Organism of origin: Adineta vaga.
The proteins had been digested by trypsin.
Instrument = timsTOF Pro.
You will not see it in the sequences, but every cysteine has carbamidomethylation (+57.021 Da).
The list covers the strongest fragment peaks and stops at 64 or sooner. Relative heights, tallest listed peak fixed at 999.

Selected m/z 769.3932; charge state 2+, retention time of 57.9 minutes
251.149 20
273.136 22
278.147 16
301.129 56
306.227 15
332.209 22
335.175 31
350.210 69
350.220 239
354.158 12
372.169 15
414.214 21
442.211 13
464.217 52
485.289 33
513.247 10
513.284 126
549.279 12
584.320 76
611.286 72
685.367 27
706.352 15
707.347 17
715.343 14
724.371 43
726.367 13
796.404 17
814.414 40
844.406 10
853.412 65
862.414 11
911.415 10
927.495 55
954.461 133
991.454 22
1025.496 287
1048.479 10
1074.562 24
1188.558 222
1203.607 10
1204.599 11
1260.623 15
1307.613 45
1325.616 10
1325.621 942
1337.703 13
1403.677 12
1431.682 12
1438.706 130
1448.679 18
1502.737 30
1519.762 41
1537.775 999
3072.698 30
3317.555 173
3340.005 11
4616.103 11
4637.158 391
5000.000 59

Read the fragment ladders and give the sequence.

With a charge of 2+, the precursor at m/z 769.3932 amounts to 1536.772 Da as a neutral molecule.

y ladder, starting at 19.018 for water plus a proton, read from the C-terminus:
y? 335.175: +316.157 = a gap (residues unknown)
y? 464.217: +129.042 = E
y? 611.286: +147.069 = F
y? 724.371: +113.085 = L/I
y? 853.412: +129.041 = E
y? 954.461: +101.049 = T
y? 1025.496: +71.035 = A
y? 1188.558: +163.062 = Y
y? 1325.621: +137.063 = H
y? 1438.706: +113.085 = L/I
Step from the final y ion to the whole peptide (MH+): 99.07 = V

Here is the b series, read from the N-terminus and starting from a proton (1.007):
b? 350.220: +349.213 = a gap (residues unknown)
b? 513.284: +163.064 = Y
b? 584.320: +71.036 = A
b? 685.367: +101.047 = T
b? 814.414: +129.047 = E
b? 927.495: +113.081 = L/I
b? 1074.562: +147.067 = F
b? 1203.607: +129.045 = E
b? 1260.623: +57.016 = G
Final b -> MH+ less water: 259.15 = a gap that could be K + M

So far the sequence reads VLHYATELFEG<259.15>, with masses in place of the unread parts. Read L as L or I.

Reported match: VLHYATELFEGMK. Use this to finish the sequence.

259.15: MK, 259.135 by calculation
The whole peptide comes to 1536.765 Da, against 1536.772 measured.

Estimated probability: 99%
Annotated peaks: 251.149: internal LH, 273.136: internal HY-CO, 301.129: internal HY, 332.209: b3-H2O, 335.175: y3, 350.220: b3, 372.169: internal HYA, 414.214: internal LHY, 464.217: y4, 485.289: a4, 513.284: b4, 584.320: b5, 611.286: y5, 685.367: b6, 707.347: y6-NH3, 724.371: y6, 796.404: b7-H2O, 814.414: b7, 853.412: y7, 927.495: b8, 954.461: y8, 1025.496: y9, 1074.562: b9, 1188.558: y10, 1203.607: b10, 1260.623: b11, 1307.613: y11-H2O, 1325.621: y11, 1438.706: y12, 1537.775: precursor